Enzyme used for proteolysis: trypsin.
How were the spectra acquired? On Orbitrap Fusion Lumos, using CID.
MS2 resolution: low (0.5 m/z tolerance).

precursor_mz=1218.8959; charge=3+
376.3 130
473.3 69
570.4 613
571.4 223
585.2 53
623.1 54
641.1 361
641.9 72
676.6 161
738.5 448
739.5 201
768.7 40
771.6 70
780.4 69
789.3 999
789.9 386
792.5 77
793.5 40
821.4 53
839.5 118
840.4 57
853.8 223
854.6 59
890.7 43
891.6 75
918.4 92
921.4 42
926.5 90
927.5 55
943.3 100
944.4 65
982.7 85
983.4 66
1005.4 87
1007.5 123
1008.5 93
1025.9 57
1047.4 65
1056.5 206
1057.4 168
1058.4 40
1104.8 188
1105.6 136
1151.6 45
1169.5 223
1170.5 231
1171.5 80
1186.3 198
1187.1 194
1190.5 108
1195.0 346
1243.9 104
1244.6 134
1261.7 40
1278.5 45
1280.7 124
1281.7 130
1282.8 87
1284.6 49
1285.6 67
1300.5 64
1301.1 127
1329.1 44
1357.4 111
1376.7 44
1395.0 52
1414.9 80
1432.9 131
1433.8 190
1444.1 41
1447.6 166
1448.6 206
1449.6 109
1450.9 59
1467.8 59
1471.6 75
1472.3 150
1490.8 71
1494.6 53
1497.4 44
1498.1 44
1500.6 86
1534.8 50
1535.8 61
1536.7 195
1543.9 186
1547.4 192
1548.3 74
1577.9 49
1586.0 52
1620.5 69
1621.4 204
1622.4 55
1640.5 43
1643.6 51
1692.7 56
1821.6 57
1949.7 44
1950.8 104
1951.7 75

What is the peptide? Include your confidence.
[+42.0106]-AEQDVENDLLDYDEEEEPQAPQESTPAPPK[+229.1629]
Match confidence: 0.99

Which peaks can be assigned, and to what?
376.3: y1+
473.3: y2+
570.4: y3+
738.5: y5+
839.5: y6+
926.5: y7+
1280.7: y10+
641.1: y10++
676.6: y11++
789.3: y13++
918.4: y15++
982.7: y16++
1104.8: y18++
1186.3: y19++
1243.9: y20++
1535.8: y25++
585.2: b5+
943.3: b8+
1056.5: b9+
1169.5: b10+
1284.6: b11+
1447.6: b12+
1949.7: b16+
1151.6: b10-H2O+
571.4: y3+ iso1
739.5: y5+ iso1
840.4: y6+ iso1
927.5: y7+ iso1
944.4: b8+ iso1
1057.4: b9+ iso1

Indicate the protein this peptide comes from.
ATP-dependent RNA helicase DDX39A (DDX39A, O00148), residues 2 to 31.

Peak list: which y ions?
y1, y2, y3, y5, y6, y7, y10, y11, y13, y15, y16, y18, y19, y20 and y25.

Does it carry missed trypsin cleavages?
Missed sites: 0.

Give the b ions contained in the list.
b5, b8, b9, b10, b11, b12 and b16.